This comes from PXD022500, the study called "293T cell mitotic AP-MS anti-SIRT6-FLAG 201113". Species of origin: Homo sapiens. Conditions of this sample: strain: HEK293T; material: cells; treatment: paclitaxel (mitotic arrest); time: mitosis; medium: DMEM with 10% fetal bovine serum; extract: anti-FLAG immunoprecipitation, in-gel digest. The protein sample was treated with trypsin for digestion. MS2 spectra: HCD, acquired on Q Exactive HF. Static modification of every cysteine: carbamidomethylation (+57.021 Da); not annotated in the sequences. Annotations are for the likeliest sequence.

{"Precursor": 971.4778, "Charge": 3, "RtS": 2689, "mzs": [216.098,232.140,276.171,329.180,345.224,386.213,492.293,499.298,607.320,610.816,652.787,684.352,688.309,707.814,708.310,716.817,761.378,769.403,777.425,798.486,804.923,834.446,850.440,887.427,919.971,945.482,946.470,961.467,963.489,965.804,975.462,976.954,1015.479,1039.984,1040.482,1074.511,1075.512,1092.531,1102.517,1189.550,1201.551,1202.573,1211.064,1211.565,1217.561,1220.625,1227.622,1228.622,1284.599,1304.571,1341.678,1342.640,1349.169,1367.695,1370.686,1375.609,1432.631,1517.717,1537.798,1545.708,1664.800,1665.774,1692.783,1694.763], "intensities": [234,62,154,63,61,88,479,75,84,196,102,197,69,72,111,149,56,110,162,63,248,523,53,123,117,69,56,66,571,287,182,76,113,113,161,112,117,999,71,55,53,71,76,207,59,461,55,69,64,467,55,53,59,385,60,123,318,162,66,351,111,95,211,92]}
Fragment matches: 216.098 = b2; 232.140 = y2; 276.171 = int(FK); 329.180 = b3; 345.224 = y3; 492.293 = y4; 607.320 = y5; 610.816 = y11++; 652.787 = b12++; 684.352 = y12++; 688.309 = b13++; 707.814 = b14-H2O++; 708.310 = b14-NH3++; 716.817 = b14++; 769.403 = y14++; 777.425 = y7; 804.923 = y15++; 834.446 = y8; 887.427 = b8; 945.482 = y9-H2O; 946.470 = y9-NH3; 963.489 = y9; 965.804 = p-NH3+++; 975.462 = b18++; 1015.479 = b9; 1039.984 = b19++; 1040.482 = b19++ 13C; 1074.511 = a10; 1075.512 = y10-NH3; 1092.531 = y10; 1102.517 = b10; 1189.550 = b11; 1211.064 = b23++; 1211.565 = b23++ 13C; 1220.625 = y11; 1284.599 = b24++; 1304.571 = b12; 1349.169 = y25++; 1367.695 = y12; 1375.609 = b13; 1432.631 = b14; 1517.717 = a15; 1537.798 = y14; 1545.708 = b15; 1692.783 = b16
Top candidate: SQLSGREEQSSDAGLFKEEGGLDFLGR 0.99
Calculated mass: 2911.3948 Da
Precursor mass error: +5.8 ppm
Matched intensity: 87%
Cleavages seen: 19 of 26
Organism: Homo sapiens
Residues whose order the peaks leave open: S1-Q2, S4-E8, G21-L22, G26-R27